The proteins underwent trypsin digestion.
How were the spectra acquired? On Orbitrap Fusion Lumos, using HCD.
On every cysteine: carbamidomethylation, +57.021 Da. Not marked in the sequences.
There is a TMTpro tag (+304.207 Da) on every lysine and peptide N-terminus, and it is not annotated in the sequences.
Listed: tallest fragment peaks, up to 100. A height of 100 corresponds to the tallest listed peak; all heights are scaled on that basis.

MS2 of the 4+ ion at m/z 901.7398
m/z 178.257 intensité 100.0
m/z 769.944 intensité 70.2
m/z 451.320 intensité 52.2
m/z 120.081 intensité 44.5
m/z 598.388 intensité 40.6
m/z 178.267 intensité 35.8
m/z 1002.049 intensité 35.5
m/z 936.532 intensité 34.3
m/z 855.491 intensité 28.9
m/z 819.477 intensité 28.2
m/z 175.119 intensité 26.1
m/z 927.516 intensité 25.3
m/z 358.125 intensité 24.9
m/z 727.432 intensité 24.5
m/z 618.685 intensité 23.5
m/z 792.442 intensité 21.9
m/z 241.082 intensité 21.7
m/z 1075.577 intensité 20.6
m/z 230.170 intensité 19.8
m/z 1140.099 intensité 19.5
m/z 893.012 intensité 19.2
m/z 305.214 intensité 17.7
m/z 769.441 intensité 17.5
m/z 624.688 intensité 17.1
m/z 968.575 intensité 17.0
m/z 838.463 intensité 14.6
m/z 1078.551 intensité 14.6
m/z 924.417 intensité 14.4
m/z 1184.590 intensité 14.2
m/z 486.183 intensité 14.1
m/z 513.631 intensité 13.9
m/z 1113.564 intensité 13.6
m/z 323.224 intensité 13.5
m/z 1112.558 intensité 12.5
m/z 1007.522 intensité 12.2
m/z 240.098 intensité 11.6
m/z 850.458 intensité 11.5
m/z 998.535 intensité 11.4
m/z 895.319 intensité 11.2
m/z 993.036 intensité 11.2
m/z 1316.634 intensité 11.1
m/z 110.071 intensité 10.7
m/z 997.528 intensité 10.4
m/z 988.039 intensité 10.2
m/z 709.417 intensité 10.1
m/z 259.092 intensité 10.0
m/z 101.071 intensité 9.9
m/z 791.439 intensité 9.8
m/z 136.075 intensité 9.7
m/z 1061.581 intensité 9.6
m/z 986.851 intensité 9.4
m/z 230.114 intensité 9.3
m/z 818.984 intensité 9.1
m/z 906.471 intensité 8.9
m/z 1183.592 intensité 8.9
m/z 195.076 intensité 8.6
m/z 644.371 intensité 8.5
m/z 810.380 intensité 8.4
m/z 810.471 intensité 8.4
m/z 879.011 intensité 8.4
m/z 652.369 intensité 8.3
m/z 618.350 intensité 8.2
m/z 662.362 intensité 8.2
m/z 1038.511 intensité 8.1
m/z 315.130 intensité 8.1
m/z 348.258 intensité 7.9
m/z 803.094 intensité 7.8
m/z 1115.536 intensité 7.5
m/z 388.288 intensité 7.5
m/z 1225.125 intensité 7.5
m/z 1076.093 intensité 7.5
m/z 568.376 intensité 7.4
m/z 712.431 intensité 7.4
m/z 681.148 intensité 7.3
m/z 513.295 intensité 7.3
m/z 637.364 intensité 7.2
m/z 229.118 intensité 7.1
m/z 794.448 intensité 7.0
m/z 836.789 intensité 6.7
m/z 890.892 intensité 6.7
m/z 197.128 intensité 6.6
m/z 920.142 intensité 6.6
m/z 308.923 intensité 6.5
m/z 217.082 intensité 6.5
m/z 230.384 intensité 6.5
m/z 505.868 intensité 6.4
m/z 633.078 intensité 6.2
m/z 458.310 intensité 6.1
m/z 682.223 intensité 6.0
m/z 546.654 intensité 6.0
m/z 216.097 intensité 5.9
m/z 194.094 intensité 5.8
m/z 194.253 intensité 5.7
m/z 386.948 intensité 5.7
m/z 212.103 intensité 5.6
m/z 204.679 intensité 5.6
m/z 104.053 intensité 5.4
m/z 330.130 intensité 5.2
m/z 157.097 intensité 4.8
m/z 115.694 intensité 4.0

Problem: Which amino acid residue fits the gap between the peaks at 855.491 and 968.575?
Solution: Taking the difference yields 113.084, in agreement with leucine or isoleucine (L/I), residue mass 113.084.

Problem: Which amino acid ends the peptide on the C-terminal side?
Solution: Lysine (K)

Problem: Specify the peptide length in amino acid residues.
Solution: The peptide has 23 residues.

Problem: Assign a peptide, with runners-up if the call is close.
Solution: KRIEGGSSN[+0.9840]VFSMFEQTQIQEFK
Assignment confidence: 98%

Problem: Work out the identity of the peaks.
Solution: 101.071 Q immonium | 104.053 M immonium | 120.081 F immonium | 212.103 int. QT-18 | 230.114 int. QT | 305.214 cleaved tag | 451.320 y1 | 513.631 b9(3+) | 546.654 b10(3+) | 568.376 b4(2+) | 598.388 y2 | 624.688 b12(3+) | 709.417 y3-18 | 712.431 b8(2+) | 727.432 y3 | 769.944 b9(2+) | 803.094 b16(3+) | 810.471 b10-18(2+) | 819.477 b10(2+) | 838.463 y4-17 | 855.491 y4 | 893.012 b11(2+) | 927.516 b12-18(2+) | 936.532 b12(2+) | 968.575 y5 | 993.036 b13-18(2+) | 1002.049 b13(2+) | 1075.577 b14(2+) | 1140.099 b15(2+)